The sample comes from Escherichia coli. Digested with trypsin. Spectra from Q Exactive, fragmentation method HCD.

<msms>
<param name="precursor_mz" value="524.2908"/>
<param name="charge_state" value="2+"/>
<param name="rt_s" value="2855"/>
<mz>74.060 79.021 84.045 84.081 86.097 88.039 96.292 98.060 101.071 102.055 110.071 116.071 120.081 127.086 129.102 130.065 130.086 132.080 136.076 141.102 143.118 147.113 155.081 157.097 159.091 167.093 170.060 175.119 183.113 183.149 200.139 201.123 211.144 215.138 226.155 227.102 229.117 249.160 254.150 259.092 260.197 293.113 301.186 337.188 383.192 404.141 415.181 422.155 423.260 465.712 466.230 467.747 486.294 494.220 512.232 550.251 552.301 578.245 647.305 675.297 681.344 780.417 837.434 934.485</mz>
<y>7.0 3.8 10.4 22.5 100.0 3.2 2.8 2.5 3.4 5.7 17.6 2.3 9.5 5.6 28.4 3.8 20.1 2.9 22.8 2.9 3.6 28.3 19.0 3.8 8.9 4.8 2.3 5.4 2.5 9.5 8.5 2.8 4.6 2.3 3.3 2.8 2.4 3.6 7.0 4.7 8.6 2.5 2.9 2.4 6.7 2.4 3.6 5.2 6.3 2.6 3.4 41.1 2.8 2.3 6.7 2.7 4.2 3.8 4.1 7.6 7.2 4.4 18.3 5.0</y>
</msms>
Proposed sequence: LPGVEEYIK
Estimated confidence: high
Alternative assignments: none found
PTMs: none | Molecular formula: C49H78N10O15 | Precursor error: +2.1 ppm | Intensity explained: 75% | Cleavages seen: 8 of 8 | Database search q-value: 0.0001 | Taxon: Escherichia coli | Precursor neutral mass: 1046.567 Da | Stretches of unproven order: none
Explained peaks: 147.113 = y1; 260.197 = y2; 423.260 = y3; 552.301 = y4; 681.344 = y5; 780.417 = y6; 837.434 = y7; 934.485 = y8; 467.747 = y8(2+); 211.144 = b2; 129.102 = y1-H2O; 130.086 = y1-NH3; 183.149 = a2; 127.086 = int PG-CO; 155.081 = int PG; 157.097 = int GV; 201.123 = int VE-CO; 229.117 = int VE; 254.150 = int PGV; 259.092 = int EE; 293.113 = int EY; 383.192 = int PGVE; 415.181 = int GVEE; 422.155 = int EEY; 512.232 = int PGVEE; 675.297 = int PGVEEY; 84.045 = imm E-H2O; 84.081 = imm K-NH3; 86.097 = imm L/I; 102.055 = imm E; 136.076 = imm Y